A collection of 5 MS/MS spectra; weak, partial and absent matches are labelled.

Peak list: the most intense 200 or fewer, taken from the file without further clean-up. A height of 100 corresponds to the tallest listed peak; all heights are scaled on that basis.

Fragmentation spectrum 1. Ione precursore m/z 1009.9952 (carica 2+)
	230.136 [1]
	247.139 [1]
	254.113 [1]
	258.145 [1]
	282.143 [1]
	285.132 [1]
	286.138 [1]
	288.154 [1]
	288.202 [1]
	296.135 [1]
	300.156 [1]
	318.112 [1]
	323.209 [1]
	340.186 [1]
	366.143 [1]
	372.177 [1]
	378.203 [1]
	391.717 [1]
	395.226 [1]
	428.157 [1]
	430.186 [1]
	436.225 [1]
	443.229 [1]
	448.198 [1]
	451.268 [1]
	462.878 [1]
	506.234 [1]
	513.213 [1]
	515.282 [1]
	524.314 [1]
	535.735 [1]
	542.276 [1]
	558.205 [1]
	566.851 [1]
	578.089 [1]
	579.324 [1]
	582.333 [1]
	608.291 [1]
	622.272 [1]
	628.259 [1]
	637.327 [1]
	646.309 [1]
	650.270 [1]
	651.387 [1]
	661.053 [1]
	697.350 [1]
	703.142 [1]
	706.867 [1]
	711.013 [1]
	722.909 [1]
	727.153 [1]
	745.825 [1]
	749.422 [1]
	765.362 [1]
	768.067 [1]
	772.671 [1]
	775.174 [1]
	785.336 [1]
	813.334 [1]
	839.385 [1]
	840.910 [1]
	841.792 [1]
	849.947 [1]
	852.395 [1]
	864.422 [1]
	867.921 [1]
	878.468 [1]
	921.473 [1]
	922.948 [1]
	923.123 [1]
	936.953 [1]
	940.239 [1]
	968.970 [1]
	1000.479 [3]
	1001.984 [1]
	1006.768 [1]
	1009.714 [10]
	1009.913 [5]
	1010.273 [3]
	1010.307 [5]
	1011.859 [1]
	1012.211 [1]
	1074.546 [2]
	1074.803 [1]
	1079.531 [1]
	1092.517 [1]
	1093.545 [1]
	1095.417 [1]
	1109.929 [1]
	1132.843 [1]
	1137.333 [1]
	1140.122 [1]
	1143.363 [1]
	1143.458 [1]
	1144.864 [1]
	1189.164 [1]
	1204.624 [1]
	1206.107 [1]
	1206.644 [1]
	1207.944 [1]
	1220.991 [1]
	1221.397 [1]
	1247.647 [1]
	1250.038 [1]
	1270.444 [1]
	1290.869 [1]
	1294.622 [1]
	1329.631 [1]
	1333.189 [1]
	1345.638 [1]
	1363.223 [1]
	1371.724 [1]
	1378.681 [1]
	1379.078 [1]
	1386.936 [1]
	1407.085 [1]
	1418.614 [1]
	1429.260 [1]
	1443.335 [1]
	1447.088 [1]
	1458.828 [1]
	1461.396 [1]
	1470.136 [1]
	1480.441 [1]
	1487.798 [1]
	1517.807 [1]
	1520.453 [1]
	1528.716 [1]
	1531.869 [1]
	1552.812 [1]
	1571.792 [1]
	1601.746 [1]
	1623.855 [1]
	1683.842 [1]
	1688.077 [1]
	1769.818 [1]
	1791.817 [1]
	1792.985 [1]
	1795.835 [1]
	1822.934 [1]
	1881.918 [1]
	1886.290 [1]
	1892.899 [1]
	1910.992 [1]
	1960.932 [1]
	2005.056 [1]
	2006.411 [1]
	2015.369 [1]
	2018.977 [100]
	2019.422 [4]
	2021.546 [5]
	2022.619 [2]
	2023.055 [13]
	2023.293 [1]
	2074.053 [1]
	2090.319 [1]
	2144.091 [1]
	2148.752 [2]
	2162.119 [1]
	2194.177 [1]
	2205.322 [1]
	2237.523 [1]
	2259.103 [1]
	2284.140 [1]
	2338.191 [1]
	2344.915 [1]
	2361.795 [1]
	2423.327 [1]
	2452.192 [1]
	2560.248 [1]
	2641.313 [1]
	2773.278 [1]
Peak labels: nothing assigned
Shortlist: not identified

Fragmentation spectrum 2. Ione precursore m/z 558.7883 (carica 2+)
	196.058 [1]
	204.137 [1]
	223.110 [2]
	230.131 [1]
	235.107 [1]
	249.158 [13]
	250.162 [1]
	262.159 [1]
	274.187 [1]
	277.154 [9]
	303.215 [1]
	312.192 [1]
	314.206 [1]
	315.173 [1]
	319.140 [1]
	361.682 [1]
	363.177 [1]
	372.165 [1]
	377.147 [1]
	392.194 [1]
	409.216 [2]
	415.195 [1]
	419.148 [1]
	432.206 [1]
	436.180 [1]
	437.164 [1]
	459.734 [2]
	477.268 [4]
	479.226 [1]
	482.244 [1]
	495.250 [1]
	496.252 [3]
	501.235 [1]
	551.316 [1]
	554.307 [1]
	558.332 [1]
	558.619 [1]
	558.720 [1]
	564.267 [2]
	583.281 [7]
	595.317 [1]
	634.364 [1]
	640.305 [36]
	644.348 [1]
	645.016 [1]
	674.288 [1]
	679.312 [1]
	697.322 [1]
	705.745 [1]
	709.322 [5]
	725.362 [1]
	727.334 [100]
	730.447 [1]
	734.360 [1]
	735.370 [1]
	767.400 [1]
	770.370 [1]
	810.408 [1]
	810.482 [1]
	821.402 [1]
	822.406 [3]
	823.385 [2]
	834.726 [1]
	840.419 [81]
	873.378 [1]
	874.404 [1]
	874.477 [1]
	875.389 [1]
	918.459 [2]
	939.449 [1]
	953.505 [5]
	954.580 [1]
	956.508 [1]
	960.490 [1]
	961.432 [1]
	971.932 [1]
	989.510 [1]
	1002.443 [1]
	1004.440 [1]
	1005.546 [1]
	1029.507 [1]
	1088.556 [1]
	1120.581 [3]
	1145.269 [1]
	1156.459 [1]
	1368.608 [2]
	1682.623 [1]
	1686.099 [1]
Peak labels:
* 235.107 = internal YA
* 249.158 = a2
* 250.162 = a2 isotope
* 277.154 = b2
* 314.206 = internal LIS
* 392.194 = y3-NH3
* 409.216 = y3
* 477.268 = b4
* 479.226 = y4-NH3
* 496.252 = y4
* 583.281 = y5
* 640.305 = y6
* 709.322 = y7-H2O
* 727.334 = y7
* 822.406 = y8-H2O
* 823.385 = y8-NH3
* 840.419 = y8
* 953.505 = y9
Shortlist:
- YLISGSSYAR | very high
Elemental formula: C50H77N13O16; Bonds covered: 7 of 9; Protein: Cullin-associated NEDD8-dissociated protein 1 (Cand1, Q6ZQ38); Protein's organism: Mus musculus; Order taken from the database: Y8-R10

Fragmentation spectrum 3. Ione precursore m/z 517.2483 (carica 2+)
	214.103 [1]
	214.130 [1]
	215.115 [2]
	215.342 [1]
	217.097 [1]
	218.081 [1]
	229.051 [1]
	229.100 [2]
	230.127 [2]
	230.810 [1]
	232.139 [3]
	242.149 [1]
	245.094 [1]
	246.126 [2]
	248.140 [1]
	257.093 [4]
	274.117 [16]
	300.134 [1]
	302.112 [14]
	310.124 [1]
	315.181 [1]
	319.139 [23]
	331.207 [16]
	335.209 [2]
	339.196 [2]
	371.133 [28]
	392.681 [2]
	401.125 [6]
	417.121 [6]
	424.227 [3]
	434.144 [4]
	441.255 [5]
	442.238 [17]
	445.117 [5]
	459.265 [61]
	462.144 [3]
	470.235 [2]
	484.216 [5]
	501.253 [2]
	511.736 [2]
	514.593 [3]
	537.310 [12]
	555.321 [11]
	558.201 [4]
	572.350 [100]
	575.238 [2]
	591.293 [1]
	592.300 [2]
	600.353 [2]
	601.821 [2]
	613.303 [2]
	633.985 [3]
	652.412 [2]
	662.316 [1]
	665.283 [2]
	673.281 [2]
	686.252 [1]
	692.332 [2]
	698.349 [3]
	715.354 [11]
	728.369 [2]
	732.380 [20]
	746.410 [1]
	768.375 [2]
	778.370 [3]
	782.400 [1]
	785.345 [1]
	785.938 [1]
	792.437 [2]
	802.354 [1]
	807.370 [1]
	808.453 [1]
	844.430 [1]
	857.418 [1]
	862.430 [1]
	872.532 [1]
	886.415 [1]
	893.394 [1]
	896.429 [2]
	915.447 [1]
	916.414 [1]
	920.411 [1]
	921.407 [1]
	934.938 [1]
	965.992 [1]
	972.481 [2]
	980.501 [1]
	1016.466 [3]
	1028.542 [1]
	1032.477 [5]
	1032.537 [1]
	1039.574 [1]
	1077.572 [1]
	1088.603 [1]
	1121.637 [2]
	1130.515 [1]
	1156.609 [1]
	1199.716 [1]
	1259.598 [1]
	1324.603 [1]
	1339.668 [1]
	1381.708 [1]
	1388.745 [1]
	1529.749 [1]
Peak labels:
* 214.130 = y2-H2O
* 215.115 = y2-NH3
* 232.139 = y2
* 242.149 = internal IQ
* 274.117 = a3
* 302.112 = b3
* 331.207 = y3
* 441.255 = y4-H2O
* 442.238 = y4-NH3
* 459.265 = y4
* 462.144 = b4
* 555.321 = y5-NH3
* 572.350 = y5
* 686.252 = b6-NH3
* 715.354 = y6-NH3
* 732.380 = y6
* 802.354 = b7
* 862.430 = y7-NH3
Shortlist:
- GD[-18.0106]FC[+57.0215]IQVGR | high
Elemental formula: C44H68N14O13S; Bonds covered: 5 of 8; Order taken from the database: G1-F3, G8-R9

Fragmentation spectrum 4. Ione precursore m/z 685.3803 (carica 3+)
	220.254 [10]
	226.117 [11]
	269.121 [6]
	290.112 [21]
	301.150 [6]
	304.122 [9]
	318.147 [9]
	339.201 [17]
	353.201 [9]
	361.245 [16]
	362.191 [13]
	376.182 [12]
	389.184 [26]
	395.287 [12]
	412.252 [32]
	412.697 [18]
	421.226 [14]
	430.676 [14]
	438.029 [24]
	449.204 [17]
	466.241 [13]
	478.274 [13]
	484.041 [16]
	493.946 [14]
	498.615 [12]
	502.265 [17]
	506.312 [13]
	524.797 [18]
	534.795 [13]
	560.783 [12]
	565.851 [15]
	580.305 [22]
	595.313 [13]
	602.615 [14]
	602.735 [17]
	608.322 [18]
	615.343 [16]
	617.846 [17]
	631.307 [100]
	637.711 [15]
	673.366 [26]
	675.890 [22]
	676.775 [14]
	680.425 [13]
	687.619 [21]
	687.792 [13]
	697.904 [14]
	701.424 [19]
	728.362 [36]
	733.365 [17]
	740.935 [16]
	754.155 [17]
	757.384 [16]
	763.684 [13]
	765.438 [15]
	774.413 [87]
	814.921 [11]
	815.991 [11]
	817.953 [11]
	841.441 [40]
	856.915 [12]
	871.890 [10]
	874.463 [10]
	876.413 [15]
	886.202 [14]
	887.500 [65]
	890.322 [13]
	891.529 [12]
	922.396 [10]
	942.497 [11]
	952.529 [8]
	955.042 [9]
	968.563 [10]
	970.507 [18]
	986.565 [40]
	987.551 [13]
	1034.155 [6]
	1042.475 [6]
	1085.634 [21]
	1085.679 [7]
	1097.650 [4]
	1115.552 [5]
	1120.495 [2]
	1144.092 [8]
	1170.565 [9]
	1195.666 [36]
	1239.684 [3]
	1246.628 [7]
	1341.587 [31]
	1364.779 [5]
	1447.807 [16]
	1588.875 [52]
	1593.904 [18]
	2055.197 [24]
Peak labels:
* 226.117 = b3-CH4SO
* 290.112 = b3
* 318.147 = internal M[+15.9949]AV
* 339.201 = internal PLQ
* 389.184 = b4
* 412.252 = y4
* 502.265 = b5
* 631.307 = b6
* 673.366 = y6
* 728.362 = b7
* 757.384 = y7-NH3
* 774.413 = y7
* 841.441 = b8
* 887.500 = y8
* 968.563 = y9-H2O
* 986.565 = y9
* 1085.634 = y10
* 1195.666 = y11-H2O
Shortlist:
- AM[+15.9949]AVLEPLQVVITNFPAPK | very high
Elemental formula: C95H156N22O26S; Bonds covered: 12 of 18; Protein: Glutamine--tRNA ligase (Qars1, Q8BML9); Protein's organism: Mus musculus; Order taken from the database: A1-A3, N14-F15, P16-K19

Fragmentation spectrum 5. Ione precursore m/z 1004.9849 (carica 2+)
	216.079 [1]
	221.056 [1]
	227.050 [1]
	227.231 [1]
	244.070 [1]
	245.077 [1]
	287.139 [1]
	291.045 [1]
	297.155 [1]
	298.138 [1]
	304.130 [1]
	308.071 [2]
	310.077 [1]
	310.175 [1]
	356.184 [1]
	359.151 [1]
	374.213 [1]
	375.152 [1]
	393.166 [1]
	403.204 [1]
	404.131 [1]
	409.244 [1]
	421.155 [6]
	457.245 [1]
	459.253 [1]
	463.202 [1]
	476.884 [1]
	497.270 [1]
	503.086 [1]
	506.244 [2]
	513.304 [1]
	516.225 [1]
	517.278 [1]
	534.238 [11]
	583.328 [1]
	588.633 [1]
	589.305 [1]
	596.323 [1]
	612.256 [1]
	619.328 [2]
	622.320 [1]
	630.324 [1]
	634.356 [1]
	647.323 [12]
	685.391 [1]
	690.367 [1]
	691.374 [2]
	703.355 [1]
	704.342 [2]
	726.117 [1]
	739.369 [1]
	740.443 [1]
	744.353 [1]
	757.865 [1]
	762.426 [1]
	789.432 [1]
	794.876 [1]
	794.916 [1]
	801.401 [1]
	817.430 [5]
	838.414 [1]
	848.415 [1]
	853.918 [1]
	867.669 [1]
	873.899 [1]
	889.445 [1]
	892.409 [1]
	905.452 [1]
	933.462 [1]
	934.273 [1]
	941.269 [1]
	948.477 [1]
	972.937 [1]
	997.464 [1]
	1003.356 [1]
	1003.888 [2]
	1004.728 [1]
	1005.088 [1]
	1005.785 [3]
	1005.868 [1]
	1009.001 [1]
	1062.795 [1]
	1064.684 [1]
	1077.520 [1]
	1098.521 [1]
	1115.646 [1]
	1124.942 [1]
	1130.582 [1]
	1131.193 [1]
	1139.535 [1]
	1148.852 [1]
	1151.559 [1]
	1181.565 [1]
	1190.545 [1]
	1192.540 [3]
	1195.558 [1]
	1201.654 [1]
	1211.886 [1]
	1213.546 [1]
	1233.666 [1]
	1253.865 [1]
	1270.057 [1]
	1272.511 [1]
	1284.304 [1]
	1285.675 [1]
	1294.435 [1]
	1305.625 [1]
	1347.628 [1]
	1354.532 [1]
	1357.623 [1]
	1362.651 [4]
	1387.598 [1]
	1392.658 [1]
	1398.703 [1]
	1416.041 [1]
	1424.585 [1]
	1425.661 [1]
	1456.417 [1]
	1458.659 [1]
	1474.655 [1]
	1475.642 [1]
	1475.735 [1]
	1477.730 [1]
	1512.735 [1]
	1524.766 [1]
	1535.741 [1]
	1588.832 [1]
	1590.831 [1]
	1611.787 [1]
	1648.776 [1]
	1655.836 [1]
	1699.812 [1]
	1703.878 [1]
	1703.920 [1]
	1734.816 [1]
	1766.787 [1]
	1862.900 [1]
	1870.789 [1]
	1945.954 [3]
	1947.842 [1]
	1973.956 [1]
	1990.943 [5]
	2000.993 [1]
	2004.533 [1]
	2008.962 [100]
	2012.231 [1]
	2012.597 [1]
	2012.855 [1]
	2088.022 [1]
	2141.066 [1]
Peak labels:
* 308.071 = b2
* 310.175 = y2
* 393.166 = a3
* 409.244 = y3
* 421.155 = b3
* 506.244 = a4
* 516.225 = b4-H2O
* 534.238 = b4
* 583.328 = b5-CH4SO
* 619.328 = a5
* 634.356 = y5
* 647.323 = b5
* 691.374 = y6
* 704.342 = b6
* 789.432 = a7
* 794.916 = y14++
* 817.430 = b7
* 948.477 = y8
* 1077.520 = y9
* 1190.545 = b10
* 1192.540 = y10
* 1305.625 = y11
* 1357.623 = b12-H2O
* 1362.651 = y12
* 1475.735 = y13
* 1588.832 = y14
* 1699.812 = b15
* 2008.962 = p
Shortlist:
- C[+57.0215]M[+15.9949]ILIGIDEEQGPQVYK | very high
Elemental formula: C87H141N21O29S2; Bonds covered: 13 of 16; Protein: Proteasome subunit alpha type-6 (Psma6, Q9QUM9); Protein's organism: Mus musculus; Order taken from the database: C1-M2, P13-Q14, Y16-K17

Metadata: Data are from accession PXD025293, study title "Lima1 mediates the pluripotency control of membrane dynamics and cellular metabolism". Material from Mus musculus was analysed. Protease: trypsin. Instrument for these spectra: timsTOF Pro. Where isotope peaks gave a fragment's charge, it was converted to its singly charged m/z.